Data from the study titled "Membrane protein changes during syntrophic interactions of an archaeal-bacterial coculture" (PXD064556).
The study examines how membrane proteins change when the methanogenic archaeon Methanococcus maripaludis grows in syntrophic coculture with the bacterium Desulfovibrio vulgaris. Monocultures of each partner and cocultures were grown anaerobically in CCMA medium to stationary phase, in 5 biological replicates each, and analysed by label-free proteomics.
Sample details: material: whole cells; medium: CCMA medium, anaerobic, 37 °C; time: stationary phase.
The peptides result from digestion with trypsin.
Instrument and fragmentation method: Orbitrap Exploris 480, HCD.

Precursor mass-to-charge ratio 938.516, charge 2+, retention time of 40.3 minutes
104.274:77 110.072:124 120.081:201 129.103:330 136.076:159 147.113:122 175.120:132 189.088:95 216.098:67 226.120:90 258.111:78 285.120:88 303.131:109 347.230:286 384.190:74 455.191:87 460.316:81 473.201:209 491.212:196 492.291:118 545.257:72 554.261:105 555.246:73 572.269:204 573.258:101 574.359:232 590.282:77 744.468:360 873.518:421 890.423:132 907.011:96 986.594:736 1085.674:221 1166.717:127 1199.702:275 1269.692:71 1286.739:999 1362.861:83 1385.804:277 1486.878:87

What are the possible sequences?
STSNTVSNVIEGLNISLK
Confidence in the match: 99%
Also possible: none close

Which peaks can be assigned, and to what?
- y1-H2O, 129.103
- y1, 147.113
- b2, 189.088
- int NT, 216.098
- b3-H2O, 258.111
- int TSN-H2O, 285.120
- int TSN, 303.131
- y3, 347.230
- y4, 460.316
- b5-H2O, 473.201
- b5, 491.212
- b6-H2O, 572.269
- b6-NH3, 573.258
- y5, 574.359
- b6, 590.282
- y7, 744.468
- y8, 873.518
- b9, 890.423
- y9, 986.594
- y10, 1085.674
- y11, 1199.702
- y12, 1286.739
- y13, 1385.804

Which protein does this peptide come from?
Flagellar hook-associated protein 2 (DVU_0863, Q72DR6, Nitratidesulfovibrio vulgaris), residues 239 to 256.

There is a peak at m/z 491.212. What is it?
m/z 491.212 represents b5, namely the first 5 residues (STSNT), charge 1+.

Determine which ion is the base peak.
That peak, m/z 1286.739, is y12: the last 12 residues (SNVIEGLNISLK), charge 1+.

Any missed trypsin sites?
No missed sites.